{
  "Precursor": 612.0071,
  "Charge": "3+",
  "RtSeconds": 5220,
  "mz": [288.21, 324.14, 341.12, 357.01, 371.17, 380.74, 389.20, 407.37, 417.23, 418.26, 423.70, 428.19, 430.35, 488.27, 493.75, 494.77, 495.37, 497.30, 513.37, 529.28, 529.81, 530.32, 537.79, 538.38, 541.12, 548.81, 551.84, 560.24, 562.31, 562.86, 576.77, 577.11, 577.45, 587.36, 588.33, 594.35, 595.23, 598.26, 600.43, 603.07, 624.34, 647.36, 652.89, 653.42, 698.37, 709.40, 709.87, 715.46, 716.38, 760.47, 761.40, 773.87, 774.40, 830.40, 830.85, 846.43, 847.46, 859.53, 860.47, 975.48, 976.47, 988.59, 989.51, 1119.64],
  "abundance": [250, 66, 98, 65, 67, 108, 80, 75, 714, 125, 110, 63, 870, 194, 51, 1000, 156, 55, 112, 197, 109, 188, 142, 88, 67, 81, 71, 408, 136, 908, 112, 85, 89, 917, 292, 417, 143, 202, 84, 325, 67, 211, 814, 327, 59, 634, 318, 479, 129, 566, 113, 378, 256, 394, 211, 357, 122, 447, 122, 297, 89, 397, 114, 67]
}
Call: [+304.2071]-NIDLVEMQGLEIR
How sure: very high
Modified residues: a TMTpro tag on the N-terminus; Precursor mass error: +0.2 ppm; Explained intensity: 65%; Protein: Putative lipoprotein oligopeptide binding protein (KY5_1458c, A0A291Q4Q0); Location: 278-290; Organism: Streptomyces formicae
Interpreted peaks:
y2: 288.21
y3: 417.23
y4: 530.32
y5: 587.36
y6: 715.46
y7: 846.43
y7++: 423.70
y8: 975.48
y8++: 488.27
y9++: 537.79
y10++: 594.35
b3: 647.36
b4: 760.47
b5: 859.53
b6: 988.59
b6++: 494.77
b7: 1119.64
b7++: 560.24
b8++: 624.34
b9++: 652.89
b10++: 709.40
b11++: 773.87
b12++: 830.40
y6-NH3: 698.37
y3 isotope: 418.26
y5 isotope: 588.33
y6 isotope: 716.38
b4 isotope: 761.40
y7 isotope: 847.46
b5 isotope: 860.47
y8 isotope: 976.47
b6 isotope: 989.51

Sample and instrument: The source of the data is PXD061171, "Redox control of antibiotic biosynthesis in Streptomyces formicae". This one is from Streptomyces formicae. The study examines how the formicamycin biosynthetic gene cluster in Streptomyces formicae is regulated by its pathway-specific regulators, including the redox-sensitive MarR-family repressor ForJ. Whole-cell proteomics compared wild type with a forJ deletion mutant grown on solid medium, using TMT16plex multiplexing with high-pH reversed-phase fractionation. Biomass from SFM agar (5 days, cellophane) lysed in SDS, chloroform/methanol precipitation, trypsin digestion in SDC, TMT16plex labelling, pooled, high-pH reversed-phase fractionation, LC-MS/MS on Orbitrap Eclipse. Sample details: material: whole-cell biomass; medium: SFM agar; time: 5 days growth. Proteins were subjected to digestion with trypsin. Mass spectrometer Orbitrap Eclipse, fragmentation CID. Low-resolution MS/MS; allow 0.5 m/z on fragment masses.